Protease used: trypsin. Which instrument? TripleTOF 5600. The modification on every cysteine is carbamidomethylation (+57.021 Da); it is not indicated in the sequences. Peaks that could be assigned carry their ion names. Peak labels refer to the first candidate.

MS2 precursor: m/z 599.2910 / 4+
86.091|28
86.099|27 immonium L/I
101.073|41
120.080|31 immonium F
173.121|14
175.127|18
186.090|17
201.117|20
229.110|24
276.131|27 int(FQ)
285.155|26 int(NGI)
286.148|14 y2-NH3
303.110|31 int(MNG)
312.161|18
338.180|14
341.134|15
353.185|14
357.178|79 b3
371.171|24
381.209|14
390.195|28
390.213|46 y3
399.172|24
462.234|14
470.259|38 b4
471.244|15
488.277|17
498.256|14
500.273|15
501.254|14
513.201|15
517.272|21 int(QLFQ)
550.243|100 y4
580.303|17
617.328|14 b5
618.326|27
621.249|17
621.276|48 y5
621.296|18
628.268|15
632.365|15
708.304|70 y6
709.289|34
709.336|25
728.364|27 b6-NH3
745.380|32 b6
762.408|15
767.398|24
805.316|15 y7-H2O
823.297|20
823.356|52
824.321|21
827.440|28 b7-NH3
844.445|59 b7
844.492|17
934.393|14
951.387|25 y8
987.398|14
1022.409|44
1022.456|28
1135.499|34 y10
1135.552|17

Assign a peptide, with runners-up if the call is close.
- VEQLFQVMNGILAQDSACSQR [99%]

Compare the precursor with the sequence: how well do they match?
Taking 599.2940 as the calculated m/z, the error equals -5.0 ppm.

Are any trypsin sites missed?
Count: 0.